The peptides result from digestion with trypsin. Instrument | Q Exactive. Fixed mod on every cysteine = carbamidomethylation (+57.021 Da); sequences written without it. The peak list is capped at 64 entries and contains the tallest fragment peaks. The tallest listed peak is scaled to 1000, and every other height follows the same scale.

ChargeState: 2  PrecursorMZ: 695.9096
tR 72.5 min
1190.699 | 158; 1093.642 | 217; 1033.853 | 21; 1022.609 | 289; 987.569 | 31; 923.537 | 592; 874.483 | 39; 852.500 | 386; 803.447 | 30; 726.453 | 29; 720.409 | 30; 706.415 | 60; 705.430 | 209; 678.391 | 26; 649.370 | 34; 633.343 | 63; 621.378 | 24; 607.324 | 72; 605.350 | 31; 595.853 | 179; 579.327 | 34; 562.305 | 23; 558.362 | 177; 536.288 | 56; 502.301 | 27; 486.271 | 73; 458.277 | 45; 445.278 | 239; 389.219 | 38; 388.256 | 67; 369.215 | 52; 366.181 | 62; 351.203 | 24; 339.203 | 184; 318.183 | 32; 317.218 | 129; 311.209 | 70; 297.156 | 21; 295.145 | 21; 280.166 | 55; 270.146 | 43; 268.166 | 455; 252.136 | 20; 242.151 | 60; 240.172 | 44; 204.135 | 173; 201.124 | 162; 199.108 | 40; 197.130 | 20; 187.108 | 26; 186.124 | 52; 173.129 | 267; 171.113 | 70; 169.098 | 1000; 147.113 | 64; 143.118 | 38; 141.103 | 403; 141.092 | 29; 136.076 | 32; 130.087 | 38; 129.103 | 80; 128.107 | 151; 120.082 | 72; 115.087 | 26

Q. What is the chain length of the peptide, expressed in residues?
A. The peptide is 14 residues long.

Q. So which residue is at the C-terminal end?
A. Lysine, K.

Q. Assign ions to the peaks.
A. 147.113 (y1 +K); 204.135 (y2 +G); 317.218 (y3 +L); 388.256 (y4 +A); 445.278 (y5 +G); 558.362 (y6 +L); 705.430 (y7 +F); 852.500 (y8 +F); 923.537 (y9 +A); 1022.609 (y10 +V); 1093.642 (y11 +A); 1190.699 (y12 +P); 595.853 (y12 2+); 201.124 (b2 +VT); 369.215 (b4 +PA); 129.103 (y1-H2O); 130.087 (y1-NH3); 186.124 (y2-H2O); 187.108 (y2-NH3); 280.166 (b3-H2O); 351.203 (b4-H2O); 173.129 (a2); 141.103 (internal-PA-CO); 143.118 (internal-AV-CO); 169.098 (internal-PA); 171.113 (internal-AV); 199.108 (internal-TP); 242.151 (internal-AVA); 252.136 (internal-TPA-H2O); 268.166 (internal-PAV); 270.146 (internal-TPA); 295.145 (internal-FF); 318.183 (internal-VAF); 339.203 (internal-PAVA); 366.181 (internal-AFF); 389.219 (internal-AVAF); 486.271 (internal-PAVAF); 633.343 (internal-PAVAFF); 120.082 (immonium F)

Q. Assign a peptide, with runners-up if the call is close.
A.
  VTPAVAFFLGALGK (99%)